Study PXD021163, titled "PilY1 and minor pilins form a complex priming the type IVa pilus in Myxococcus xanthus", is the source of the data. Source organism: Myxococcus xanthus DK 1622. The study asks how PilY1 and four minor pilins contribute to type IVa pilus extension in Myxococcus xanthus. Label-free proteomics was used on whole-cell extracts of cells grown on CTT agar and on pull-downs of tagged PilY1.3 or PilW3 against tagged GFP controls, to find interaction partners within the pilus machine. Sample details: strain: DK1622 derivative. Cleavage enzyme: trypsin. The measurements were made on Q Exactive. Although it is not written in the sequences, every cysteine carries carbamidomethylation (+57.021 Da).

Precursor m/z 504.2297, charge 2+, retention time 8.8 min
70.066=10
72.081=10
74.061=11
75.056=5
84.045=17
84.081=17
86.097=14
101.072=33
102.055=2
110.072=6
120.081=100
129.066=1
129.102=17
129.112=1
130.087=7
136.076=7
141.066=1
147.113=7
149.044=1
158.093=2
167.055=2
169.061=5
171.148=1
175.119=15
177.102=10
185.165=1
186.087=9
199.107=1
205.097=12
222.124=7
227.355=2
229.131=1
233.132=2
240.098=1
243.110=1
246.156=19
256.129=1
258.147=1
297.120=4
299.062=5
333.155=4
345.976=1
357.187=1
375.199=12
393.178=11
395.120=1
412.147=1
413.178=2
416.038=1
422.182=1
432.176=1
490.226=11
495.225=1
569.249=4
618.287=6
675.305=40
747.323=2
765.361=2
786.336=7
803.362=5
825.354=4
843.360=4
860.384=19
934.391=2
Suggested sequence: FGQGQDEAR, probability 0.99
Modifications: none; Formula: C41H62N14O16; Error: -2.0 ppm; Intensity explained: 67%; Cleavages seen: 8 of 8; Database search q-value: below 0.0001; Taxon: Myxococcus xanthus; Observed mass: 1006.445 Da
Fragment assignments:
- 175.119: y1
- 246.156: y2
- 375.199: y3
- 490.226: y4
- 618.287: y5
- 675.305: y6
- 803.362: y7
- 860.384: y8
- 205.097: b2
- 333.155: b3
- 158.093: y1-NH3
- 229.131: y2-NH3
- 357.187: y3-H2O
- 786.336: y7-NH3
- 393.178: y7-H2O^2
- 843.360: y8-NH3
- 422.182: y8-NH3^2
- 177.102: a2
- 495.225: prec-H2O^2
- 186.087: int. GQ
- 243.110: int. GQG
- 84.045: imm. E-H2O
- 101.072: imm. Q
- 102.055: imm. E
- 120.081: imm. F
- 129.112: imm. R